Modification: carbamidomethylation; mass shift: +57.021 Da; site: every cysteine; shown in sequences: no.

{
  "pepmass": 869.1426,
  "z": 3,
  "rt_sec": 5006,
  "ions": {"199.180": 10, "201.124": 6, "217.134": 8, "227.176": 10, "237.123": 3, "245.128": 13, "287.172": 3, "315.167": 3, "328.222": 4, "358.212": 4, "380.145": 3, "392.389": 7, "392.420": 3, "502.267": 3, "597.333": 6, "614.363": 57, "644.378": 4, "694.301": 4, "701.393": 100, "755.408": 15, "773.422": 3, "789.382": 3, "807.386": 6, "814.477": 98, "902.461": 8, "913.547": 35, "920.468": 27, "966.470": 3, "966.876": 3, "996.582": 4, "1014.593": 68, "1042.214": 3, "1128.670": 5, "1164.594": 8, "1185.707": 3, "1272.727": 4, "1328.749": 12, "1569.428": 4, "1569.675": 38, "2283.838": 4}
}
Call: LLTYDSNIPFIGSGITVLSPLTQR 90%
Mods: none
Chemical formula: C119H193N29O36
Monoisotopic mass: 2604.4163 Da
Mass error: -4.0 ppm
Intensity explained: 82%
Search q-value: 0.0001
Fragment annotation: 199.18 a2 | 201.12 TV internal | 217.13 PF-CO internal | 227.18 b2 | 245.13 PF internal | 315.17 SNI internal | 328.22 b3 | 358.21 IPF internal | 380.15 TYD internal | 502.27 PFIGS internal | 597.33 y5-NH3 | 614.36 y5 | 701.39 y6 | 789.38 b7-H2O | 807.39 b7 | 814.48 y7 | 902.46 b8-H2O | 913.55 y8 | 920.47 b8 | 996.58 y9-H2O | 1014.59 y9 | 1164.59 b10 | 1328.75 y13

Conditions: Material from Schistosoma mansoni was analysed. Conditions of this sample: material: esophageal fragment; time: adult, 45 days after mouse infection. The proteins underwent trypsin digestion.